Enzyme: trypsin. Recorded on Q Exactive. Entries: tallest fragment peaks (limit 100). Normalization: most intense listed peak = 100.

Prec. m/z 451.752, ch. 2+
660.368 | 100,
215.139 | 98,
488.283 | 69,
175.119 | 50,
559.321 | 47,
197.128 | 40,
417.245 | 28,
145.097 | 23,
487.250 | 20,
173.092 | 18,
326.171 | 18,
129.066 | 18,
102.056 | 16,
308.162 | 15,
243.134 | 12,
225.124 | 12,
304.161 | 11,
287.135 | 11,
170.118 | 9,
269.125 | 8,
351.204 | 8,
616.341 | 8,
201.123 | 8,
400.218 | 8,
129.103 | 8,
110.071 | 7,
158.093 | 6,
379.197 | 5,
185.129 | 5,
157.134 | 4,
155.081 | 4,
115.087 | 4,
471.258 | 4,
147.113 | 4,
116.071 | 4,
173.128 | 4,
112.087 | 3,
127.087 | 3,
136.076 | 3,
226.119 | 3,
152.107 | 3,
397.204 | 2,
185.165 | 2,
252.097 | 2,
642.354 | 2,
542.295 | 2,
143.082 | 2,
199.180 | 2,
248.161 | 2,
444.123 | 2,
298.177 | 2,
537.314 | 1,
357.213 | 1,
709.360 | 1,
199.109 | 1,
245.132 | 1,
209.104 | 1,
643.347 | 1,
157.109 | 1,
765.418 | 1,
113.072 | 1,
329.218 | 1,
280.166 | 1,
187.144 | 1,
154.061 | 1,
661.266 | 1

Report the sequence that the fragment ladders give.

Charge 2+ and m/z 451.752 put the neutral mass of the precursor at 901.489 Da.

y series, C-terminal end first, starting from the mass of water plus a proton (19.018):
y1 175.119: +156.101 = R
y2 304.161: +129.042 = E
y3 417.245: +113.084 = L/I
y4 488.283: +71.038 = A
y5 559.321: +71.038 = A
y6 660.368: +101.047 = T
Last y ion to whole peptide (MH+): 242.13 = possibly E + L/I, or K + N

Putting the steps together: [242.13 Da]TAALER. This is not a full sequence. Leu and Ile weigh the same, so both are written L.

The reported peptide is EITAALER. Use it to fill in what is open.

EI weighs 242.127, for the gap of 242.13.
Peptide mass: 901.487 Da (calculated).

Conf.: 99%
Ion assignments: 102.056 is a1; 112.087 is immonium R-NH3; 115.087 is internal AA-CO; 143.082 is internal AA; 145.097 is internal TA-CO; 155.081 is internal TA-H2O; 157.109 is y1-H2O; 157.134 is internal AL-CO; 158.093 is y1-NH3; 173.092 is internal TA; 175.119 is y1; 185.129 is internal AL; 215.139 is a2; 225.124 is b2-H2O; 243.134 is b2; 280.166 is y5^2+; 287.135 is y2-NH3; 304.161 is y2; 326.171 is b3-H2O; 357.213 is internal ITAA; 397.204 is b4-H2O; 400.218 is y3-NH3; 417.245 is y3; 471.258 is y4-NH3; 488.283 is y4; 542.295 is y5-NH3; 559.321 is y5; 642.354 is y6-H2O; 643.347 is y6-NH3; 660.368 is y6